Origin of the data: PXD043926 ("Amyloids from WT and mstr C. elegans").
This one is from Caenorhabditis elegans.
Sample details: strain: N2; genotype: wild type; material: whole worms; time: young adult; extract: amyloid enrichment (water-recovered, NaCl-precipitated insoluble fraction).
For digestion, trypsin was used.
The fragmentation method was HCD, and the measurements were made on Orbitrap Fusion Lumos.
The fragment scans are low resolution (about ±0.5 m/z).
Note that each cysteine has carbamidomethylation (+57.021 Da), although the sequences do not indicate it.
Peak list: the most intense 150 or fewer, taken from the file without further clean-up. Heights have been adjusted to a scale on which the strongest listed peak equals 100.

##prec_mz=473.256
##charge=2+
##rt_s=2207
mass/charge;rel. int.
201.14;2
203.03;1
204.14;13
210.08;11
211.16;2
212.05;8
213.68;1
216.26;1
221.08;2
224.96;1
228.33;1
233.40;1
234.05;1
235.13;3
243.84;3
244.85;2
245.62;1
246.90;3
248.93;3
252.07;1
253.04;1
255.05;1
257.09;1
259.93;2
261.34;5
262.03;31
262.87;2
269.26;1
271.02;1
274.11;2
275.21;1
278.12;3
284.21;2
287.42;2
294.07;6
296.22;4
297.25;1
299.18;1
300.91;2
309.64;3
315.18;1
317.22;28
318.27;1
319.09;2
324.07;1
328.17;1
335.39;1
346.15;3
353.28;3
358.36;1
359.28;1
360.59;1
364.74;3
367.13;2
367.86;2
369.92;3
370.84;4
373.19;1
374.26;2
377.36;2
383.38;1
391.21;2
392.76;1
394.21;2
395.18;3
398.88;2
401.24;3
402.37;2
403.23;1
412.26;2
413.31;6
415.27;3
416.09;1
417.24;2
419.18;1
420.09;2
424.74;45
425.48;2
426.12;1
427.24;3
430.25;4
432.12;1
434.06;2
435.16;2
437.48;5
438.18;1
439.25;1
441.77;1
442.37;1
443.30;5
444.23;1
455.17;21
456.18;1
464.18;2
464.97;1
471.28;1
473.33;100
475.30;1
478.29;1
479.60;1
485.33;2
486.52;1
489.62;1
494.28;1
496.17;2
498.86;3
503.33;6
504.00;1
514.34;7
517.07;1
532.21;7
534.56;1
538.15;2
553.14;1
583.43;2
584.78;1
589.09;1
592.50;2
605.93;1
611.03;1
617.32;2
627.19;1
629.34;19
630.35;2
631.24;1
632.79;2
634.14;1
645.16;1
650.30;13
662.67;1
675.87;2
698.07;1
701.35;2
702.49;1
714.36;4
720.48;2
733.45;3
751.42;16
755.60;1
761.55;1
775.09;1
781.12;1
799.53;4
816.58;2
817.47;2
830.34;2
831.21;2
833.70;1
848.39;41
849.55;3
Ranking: {"PPTFADLGK": "very strong"}
PTMs: none
Chemical formula: C44H68N10O13
Calculated monoisotopic mass: 944.4967 Da
Cleavages seen: 8 of 8
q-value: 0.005
Protein match: Probable voltage-dependent anion-selective channel (vdac-1, Q21752)
Species: Caenorhabditis elegans
Observed mass: 944.497 Da
Residues the ladder does not order: none
Ions assigned: y2+ 204.14, b3+ 296.22, y3+ 317.22, y8++ 424.74, b4+ 443.30, b4+ M+1 444.23, y5-H2O+ 485.33, y5+ 503.33, b5+ 514.34, b6+ 629.34, b6+ M+1 630.35, y6+ 650.30, y7-H2O+ 733.45, y7+ 751.42, b8+ 799.53, y8+ 848.39, y8+ M+1 849.55